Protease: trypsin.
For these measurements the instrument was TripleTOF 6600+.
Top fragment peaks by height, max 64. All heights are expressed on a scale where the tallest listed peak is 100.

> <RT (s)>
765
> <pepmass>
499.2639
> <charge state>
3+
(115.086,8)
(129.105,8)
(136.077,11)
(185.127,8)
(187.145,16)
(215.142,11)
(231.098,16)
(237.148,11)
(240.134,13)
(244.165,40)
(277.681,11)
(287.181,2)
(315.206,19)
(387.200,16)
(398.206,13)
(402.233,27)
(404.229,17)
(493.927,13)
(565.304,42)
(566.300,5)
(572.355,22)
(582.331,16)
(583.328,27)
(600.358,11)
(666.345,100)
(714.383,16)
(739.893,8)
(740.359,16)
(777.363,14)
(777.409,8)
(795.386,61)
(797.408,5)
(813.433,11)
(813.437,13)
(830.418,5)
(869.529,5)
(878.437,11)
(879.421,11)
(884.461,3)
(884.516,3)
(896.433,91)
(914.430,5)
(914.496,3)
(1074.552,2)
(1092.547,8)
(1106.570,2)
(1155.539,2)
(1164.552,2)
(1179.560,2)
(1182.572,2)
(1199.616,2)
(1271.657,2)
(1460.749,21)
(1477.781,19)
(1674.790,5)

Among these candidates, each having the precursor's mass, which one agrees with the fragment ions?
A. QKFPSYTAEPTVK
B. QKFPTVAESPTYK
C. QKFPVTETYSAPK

Candidate C.

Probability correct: 0.99
Peak labels:
- 244.165: y2
- 315.206: y3
- 402.233: y4
- 565.304: y5
- 666.345: y6
- 795.386: y7
- 896.433: y8
- 1092.547: y10
- 404.229: b3
- 600.358: b5
- 777.363: y7-H2O
- 878.437: y8-H2O
- 879.421: y8-NH3
- 1074.552: y10-H2O
- 240.134: b2-NH3
- 387.200: b3-NH3
- 582.331: b5-H2O
- 583.328: b5-NH3
- 1164.552: b10-NH3
- 572.355: a5
- 231.098: int(TE)
- 136.077: immonium Y